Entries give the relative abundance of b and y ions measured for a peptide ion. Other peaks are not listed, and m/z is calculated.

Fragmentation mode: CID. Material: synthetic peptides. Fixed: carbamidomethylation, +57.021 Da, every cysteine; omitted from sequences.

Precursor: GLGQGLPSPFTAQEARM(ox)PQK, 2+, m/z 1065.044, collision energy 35
(710.383 111) "b8";(746.398 222) "y6";(802.398 889) "y14++";(858.941 111) "y15++";(887.451 222) "y16++";(979.991 444) "y18++";(991.991 222) "b19++";(1003.499 222) "y8"
(1175.584 111) "y10";(1419.705 333) "y12";(1603.790 1000) "y14";(1610.828 111) "b16";(1757.864 222) "b17"

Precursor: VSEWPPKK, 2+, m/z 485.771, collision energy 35
(147.113 40) "y1";(187.108 110) "b2";(275.208 30) "y2";(316.150 160) "b3";(328.200 20) "y5++";(372.261 90) "y3";(392.721 100) "y6++";(412.719 30) "b7++"
(436.237 450) "y7++";(469.313 1000) "y4";(502.230 150) "b4";(599.282 40) "b5";(655.393 470) "y5";(696.335 10) "b6";(784.435 350) "y6";(824.430 90) "b7"
(871.467 200) "y7"

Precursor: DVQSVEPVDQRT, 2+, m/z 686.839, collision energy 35
(215.103 20) "b2";(276.167 40) "y2";(343.161 100) "b3";(358.190 10) "y6++";(404.225 170) "y3";(422.712 20) "y7++";(430.193 80) "b4";(472.246 20) "y8++"
(515.762 20) "y9++";(519.252 150) "y4";(529.262 310) "b5";(579.791 200) "y10++";(618.321 160) "y5";(627.310 560) "b11++";(629.325 40) "y11++";(658.304 430) "b6"
(715.373 1000) "y6";(755.357 20) "b7";(844.416 970) "y7";(854.425 80) "b8";(943.484 110) "y8";(969.452 90) "b9";(1030.516 110) "y9";(1097.511 40) "b10"

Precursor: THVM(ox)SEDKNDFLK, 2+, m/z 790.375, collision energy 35
(239.114 294) "b2";(260.197 118) "y2";(338.182 471) "b3";(407.265 412) "y3";(408.663 118) "b7++";(485.218 294) "b4";(522.292 235) "y4";(587.246 177) "b10++"
(621.787 471) "y10++";(636.335 177) "y5";(660.780 353) "b11++";(671.321 882) "y11++";(701.292 294) "b6";(717.322 706) "b12++";(739.851 353) "y12++";(764.430 1000) "y6"
(816.319 647) "b7";(879.457 177) "y7";(944.414 177) "b8";(1008.500 177) "y8";(1095.532 412) "y9";(1173.484 412) "b10";(1242.567 471) "y10";(1320.552 177) "b11"
(1341.635 529) "y11";(1433.637 118) "b12"

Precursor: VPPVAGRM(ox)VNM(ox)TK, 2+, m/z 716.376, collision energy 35
(618.315 273) "y11++";(643.323 182) "b12++";(666.842 1000) "y12++";(1235.624 364) "y11"

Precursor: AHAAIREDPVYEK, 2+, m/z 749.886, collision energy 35
(276.155 20) "y2";(280.140 20) "b3";(439.219 90) "y3";(440.208 20) "y7++";(464.262 10) "b5";(481.246 20) "b9++";(530.780 40) "b10++";(612.312 90) "b11++"
(620.363 20) "b6";(635.340 750) "y5";(645.838 40) "y11++";(676.833 180) "b12++";(714.367 160) "y12++";(864.432 1000) "b8";(879.409 10) "y7";(961.485 10) "b9"
(1035.510 20) "y8";(1060.553 130) "b10";(1148.595 10) "y9";(1219.632 20) "y10";(1223.617 80) "b11";(1290.669 40) "y11";(1352.659 40) "b12"

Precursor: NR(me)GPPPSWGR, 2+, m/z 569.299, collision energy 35
(175.119 100) "y1";(232.140 20) "y2";(268.651 70) "b5++";(285.167 210) "b2";(317.177 50) "b6++";(342.188 200) "b3";(350.182 40) "y6++";(360.693 60) "b7++"
(398.709 200) "y7++";(418.220 90) "y3";(427.219 40) "y8++";(439.241 90) "b4";(453.733 20) "b8++";(482.243 120) "b9++";(505.252 400) "y4";(512.278 310) "y9++"
(536.294 60) "b5";(602.305 110) "y5";(633.347 30) "b6";(699.357 160) "y6";(720.379 160) "b7";(796.410 440) "y7";(853.432 1000) "y8";(906.458 140) "b8"
(963.480 280) "b9"

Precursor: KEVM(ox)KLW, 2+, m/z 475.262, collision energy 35
(205.097 704) "y1";(258.145 74) "b2";(318.181 407) "y2";(357.213 111) "b3";(373.217 481) "b6++";(411.215 37) "y6++";(446.276 185) "y3";(504.249 111) "b4"
(593.312 148) "y4";(632.344 519) "b5";(692.380 481) "y5";(745.428 1000) "b6";(821.423 741) "y6"

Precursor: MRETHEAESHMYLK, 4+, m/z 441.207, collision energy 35
(130.602 80) "y2++";(147.113 140) "y1";(212.134 20) "y3++";(219.104 20) "b5+++";(231.125 20) "y5+++";(260.197 70) "y2";(262.118 20) "b6+++";(277.654 60) "y4++"
(285.797 20) "b7+++";(288.149 80) "b2";(303.150 20) "y7+++";(326.829 30) "y8+++";(328.153 350) "b5++";(346.183 120) "y5++";(357.822 30) "b9+++";(369.843 80) "y9+++"
(389.699 660) "y6++";(392.674 430) "b6++";(403.509 430) "b10+++";(415.529 230) "y10+++";(417.191 580) "b3";(423.260 570) "y3";(428.193 320) "b7++";(447.189 240) "b11+++"
(449.212 320) "y11+++";(454.221 30) "y7++";(489.739 350) "y8++";(492.714 1000) "b8++";(501.543 580) "b12+++";(518.239 150) "b4";(536.230 270) "b9++";(539.238 290) "b13+++"
(544.260 100) "y13+++";(554.301 830) "y4";(604.759 420) "b10++";(622.790 70) "y10++";(655.298 150) "b5";(670.280 270) "b11++";(673.314 10) "y11++";(691.360 40) "y5"
(737.835 30) "y12++";(751.811 180) "b12++";(778.392 50) "y6";(784.341 30) "b6";(907.434 20) "y7";(984.420 20) "b8"

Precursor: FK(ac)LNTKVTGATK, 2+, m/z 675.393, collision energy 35
(248.160 80) "y2";(288.671 10) "y6++";(318.181 580) "b2";(319.198 120) "y3";(376.219 90) "y4";(403.243 40) "y8++";(431.265 260) "b3";(460.264 40) "y9++"
(477.267 240) "y5";(487.787 40) "b8++";(516.298 20) "b9++";(516.806 110) "y10++";(545.308 80) "b4";(551.816 30) "b10++";(576.335 260) "y6";(602.340 400) "b11++"
(646.356 120) "b5";(704.430 130) "y7";(774.451 60) "b6";(805.478 220) "y8";(873.519 140) "b7";(919.521 560) "y9";(974.567 90) "b8";(1031.588 40) "b9"
(1032.605 1000) "y10";(1102.625 140) "b10";(1202.710 10) "y11";(1203.673 200) "b11"

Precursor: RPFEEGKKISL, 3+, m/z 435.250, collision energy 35
(132.102 20) "y1";(201.118 30) "b3++";(219.134 80) "y2";(254.161 220) "b2";(294.708 10) "y5++";(323.218 1000) "y6++";(332.218 10) "y3";(387.740 220) "y7++"
(401.230 120) "b3";(460.313 100) "y4";(486.767 80) "b8++";(525.795 180) "y9++";(530.272 450) "b4";(543.309 270) "b9++";(574.322 90) "y10++";(586.825 340) "b10++"
(588.408 50) "y5";(645.429 70) "y6";(659.315 400) "b5";(716.336 20) "b6";(774.472 30) "y7";(844.431 30) "b7"

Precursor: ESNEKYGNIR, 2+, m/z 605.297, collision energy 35
(175.119 20) "y1";(288.203 30) "y2";(331.125 20) "b3";(376.167 60) "b6++";(402.246 40) "y3";(440.238 20) "y7++";(459.267 510) "y4";(460.167 190) "b4"
(497.259 300) "y8++";(540.775 470) "y9++";(588.262 420) "b5";(622.331 1000) "y5";(750.426 440) "y6";(751.326 200) "b6";(808.347 20) "b7";(879.468 110) "y7"
(922.390 20) "b8";(993.511 30) "y8";(1035.474 40) "b9"

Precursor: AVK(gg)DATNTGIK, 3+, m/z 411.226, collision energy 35
(147.113 20) "y1";(171.113 140) "b2";(264.642 20) "b4++";(266.658 30) "y5++";(300.161 90) "b5++";(317.218 100) "y3";(350.685 120) "b6++";(352.701 20) "y7++"
(418.266 50) "y4";(458.230 30) "b8++";(528.278 20) "b4";(531.283 1000) "y9++";(532.309 320) "y5";(580.817 20) "y10++";(599.315 30) "b5";(633.357 110) "y6"
(700.362 20) "b6";(704.394 10) "y7"